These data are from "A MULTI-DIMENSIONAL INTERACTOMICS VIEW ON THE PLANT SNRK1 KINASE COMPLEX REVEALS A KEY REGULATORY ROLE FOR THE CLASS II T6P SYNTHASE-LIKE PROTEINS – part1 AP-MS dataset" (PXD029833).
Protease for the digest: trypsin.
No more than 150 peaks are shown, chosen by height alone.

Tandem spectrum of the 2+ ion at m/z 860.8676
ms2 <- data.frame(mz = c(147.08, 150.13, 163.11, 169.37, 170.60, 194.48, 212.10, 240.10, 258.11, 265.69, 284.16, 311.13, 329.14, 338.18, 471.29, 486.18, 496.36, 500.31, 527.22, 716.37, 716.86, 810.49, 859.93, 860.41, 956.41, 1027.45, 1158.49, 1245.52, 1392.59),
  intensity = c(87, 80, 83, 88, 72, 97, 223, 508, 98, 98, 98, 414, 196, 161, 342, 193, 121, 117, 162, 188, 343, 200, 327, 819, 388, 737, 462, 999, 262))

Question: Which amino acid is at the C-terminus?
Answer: That is arginine (R).

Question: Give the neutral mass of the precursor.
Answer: Multiplying (m/z − 1.00728) by 2 gives a neutral mass of 1719.721 Da.

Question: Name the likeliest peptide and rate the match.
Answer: {"EQAFSMAQTEMEYR": 0.99}

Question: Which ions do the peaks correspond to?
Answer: 338.18: y2+, 956.41: y7+, 1027.45: y8+, 1158.49: y9+, 1245.52: y10+, 1392.59: y11+, 258.11: b2+, 329.14: b3+, 240.10: b2-H2O+, 311.13: b3-H2O+